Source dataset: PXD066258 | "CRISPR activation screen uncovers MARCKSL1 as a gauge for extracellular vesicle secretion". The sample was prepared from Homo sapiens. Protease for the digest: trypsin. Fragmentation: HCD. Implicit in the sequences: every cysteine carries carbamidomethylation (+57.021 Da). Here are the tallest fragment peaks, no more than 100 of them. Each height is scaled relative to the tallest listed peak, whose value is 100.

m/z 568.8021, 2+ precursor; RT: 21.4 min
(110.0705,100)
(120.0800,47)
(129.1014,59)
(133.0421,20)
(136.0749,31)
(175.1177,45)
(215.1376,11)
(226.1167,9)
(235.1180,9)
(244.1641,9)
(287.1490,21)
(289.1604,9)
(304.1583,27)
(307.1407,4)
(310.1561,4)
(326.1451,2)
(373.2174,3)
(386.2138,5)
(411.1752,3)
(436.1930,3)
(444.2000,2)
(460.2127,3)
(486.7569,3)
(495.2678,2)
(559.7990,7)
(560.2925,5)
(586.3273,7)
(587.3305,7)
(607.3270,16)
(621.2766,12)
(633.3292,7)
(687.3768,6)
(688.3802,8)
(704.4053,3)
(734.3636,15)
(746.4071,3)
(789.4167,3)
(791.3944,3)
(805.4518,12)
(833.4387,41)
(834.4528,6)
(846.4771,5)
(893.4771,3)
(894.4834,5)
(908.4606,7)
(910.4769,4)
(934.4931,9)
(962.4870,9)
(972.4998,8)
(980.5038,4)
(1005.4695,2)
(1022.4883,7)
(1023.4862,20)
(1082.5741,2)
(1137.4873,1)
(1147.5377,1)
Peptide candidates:
1. FRVLSTEER (very strong)
Mods: none; Precursor error: -7.8 ppm; Explained intensity: 42%; Source protein: WD repeat and HMG-box DNA-binding protein 1 (WDHD1, O75717); Taxon: Homo sapiens; Measured neutral mass: 1135.590 Da; Order not shown by the fragments: R2-V3, S5-T6
Peaks accounted for: 175.1177 y1 | 304.1583 y2 | 621.2766 y5 | 734.3636 y6 | 495.2678 y8++ | 704.4053 b6 | 833.4387 b7 | 962.4870 b8 | 972.4998 y8-NH3 | 486.7569 y8-NH3++ | 287.1490 b2-NH3 | 386.2138 b3-NH3 | 586.3273 b5-NH3 | 687.3768 b6-NH3 | 805.4518 a7 | 934.4931 a8 | 559.7990 precursor-H2O++ | 560.2925 precursor-NH3++ | 120.0800 Imm-F